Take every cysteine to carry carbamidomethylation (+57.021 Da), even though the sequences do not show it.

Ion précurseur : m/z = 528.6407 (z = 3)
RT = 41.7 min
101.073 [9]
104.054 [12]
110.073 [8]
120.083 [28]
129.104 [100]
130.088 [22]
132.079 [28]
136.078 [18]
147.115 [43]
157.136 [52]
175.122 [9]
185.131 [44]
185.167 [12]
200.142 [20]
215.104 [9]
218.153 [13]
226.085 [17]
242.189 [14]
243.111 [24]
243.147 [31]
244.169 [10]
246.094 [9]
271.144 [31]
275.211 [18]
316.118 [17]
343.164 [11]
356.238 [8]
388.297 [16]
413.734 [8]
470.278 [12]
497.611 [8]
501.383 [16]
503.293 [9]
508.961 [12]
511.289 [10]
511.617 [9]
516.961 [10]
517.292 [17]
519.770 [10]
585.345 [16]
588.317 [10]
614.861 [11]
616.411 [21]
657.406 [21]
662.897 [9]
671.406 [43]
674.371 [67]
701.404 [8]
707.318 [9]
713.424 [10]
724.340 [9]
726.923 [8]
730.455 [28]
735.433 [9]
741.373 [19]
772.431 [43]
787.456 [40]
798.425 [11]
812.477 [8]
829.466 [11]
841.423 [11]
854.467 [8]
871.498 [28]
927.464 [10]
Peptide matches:
- NQIRDNLNDILKK [0.99]
Error: +13.3 ppm
Share of listed intensity explained: 37%
Bonds covered: 10 of 12
Precursor neutral mass: 1582.900 Da
Residues the ladder does not order: R4-N6
Identified fragments: imm Q = 101.073, y1-H2O = 129.104, y1-NH3 = 130.088, y1 = 147.115, b2-NH3 = 226.085, b2 = 243.111, y2 = 275.211, int DNL = 343.164, y3 = 388.297, y4 = 501.383, y10++ = 614.861, y5 = 616.411, y11-NH3++ = 662.897, y11++ = 671.406, y6-NH3 = 713.424, b6-NH3 = 724.340, y12-NH3++ = 726.923, y6 = 730.455, y12++ = 735.433, b6 = 741.373, b7 = 854.467

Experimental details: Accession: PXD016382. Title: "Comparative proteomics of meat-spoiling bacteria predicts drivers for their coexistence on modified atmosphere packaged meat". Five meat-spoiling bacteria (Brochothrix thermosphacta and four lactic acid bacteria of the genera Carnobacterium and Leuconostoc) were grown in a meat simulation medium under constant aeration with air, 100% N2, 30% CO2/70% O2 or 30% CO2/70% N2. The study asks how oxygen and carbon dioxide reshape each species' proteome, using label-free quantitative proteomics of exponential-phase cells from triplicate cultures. Sample details: material: bacterial cells; medium: meat simulation medium; time: exponential growth phase. Digest: trypsin. MS instrument: Q Exactive HF-X | fragmentation: HCD.